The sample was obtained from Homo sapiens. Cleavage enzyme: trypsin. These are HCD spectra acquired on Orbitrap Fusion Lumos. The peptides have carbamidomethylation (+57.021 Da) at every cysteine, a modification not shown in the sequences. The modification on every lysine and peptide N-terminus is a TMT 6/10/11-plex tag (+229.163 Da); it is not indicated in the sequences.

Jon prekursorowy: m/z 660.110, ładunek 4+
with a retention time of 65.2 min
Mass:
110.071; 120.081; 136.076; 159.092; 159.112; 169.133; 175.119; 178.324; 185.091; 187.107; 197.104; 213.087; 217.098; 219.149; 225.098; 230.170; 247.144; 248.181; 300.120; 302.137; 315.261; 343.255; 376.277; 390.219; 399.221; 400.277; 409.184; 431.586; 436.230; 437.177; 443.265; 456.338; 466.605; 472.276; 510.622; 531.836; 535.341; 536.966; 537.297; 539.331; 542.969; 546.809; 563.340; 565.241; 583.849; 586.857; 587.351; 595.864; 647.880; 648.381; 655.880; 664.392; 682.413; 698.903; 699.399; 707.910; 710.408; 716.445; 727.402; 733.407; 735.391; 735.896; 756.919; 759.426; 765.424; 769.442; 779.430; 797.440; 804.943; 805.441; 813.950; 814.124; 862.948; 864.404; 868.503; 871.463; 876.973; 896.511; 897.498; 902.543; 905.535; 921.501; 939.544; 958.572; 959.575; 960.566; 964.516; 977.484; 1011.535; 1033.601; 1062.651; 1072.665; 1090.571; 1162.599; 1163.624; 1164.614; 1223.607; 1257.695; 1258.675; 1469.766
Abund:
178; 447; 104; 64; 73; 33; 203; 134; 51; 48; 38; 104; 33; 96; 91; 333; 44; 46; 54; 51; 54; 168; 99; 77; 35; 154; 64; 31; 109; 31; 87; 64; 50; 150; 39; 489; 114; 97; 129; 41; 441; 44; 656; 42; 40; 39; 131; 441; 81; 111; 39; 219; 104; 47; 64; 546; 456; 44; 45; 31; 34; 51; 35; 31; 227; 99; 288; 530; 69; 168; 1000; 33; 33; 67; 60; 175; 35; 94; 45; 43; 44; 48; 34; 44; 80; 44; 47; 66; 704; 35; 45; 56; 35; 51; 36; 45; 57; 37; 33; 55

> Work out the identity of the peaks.
| m/z | ion |
|---|---|
| 110.071 | imm H |
| 120.081 | imm F |
| 136.076 | imm Y |
| 159.112 | int. SV-CO |
| 175.119 | y1 |
| 185.091 | int. DP-CO |
| 187.107 | int. SV |
| 197.104 | int. SH-CO |
| 213.087 | int. DP |
| 219.149 | int. VF-CO |
| 225.098 | int. SH |
| 230.170 | tag ion |
| 247.144 | int. VF |
| 300.120 | int. PDS |
| 302.137 | int. SVD |
| 315.261 | a1 |
| 343.255 | b1 |
| 400.277 | b2 |
| 436.230 | y3 |
| 437.177 | int. PDSH |
| 443.265 | y9^3+ |
| 472.276 | y10^3+ |
| 510.622 | y11^3+ |
| 531.836 | y7^2+ |
| 535.341 | a3 |
| 542.969 | y12^3+ |
| 563.340 | b3 |
| 565.241 | int. PDSHQ |
| 587.351 | y8-NH3^2+ |
| 595.864 | y8^2+ |
| 648.381 | y5 |
| 655.880 | y9-NH3^2+ |
| 664.392 | y9^2+ |
| 682.413 | a4 |
| 698.903 | y10-H2O^2+ |
| 699.399 | y10-NH3^2+ |
| 707.910 | y10^2+ |
| 710.408 | b4 |
| 765.424 | y11^2+ |
| 769.442 | a5 |
| 779.430 | b5-H2O |
| 797.440 | b5 |
| 804.943 | y12-H2O^2+ |
| 805.441 | y12-NH3^2+ |
| 813.950 | y12^2+ |
| 862.948 | y13-NH3^2+ |
| 871.463 | y13^2+ |
| 896.511 | b6 |
| 964.516 | y15^2+ |
| 1011.535 | b7 |
| 1090.571 | b8-H2O |
| 1223.607 | b9 |

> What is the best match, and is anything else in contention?
LGYFSVDPDSHQGKLVFNR (near certain, 99%)

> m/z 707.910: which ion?
m/z 707.910 represents y10^2+, namely the last 10 residues (SHQGKLVFNR), charge 2+.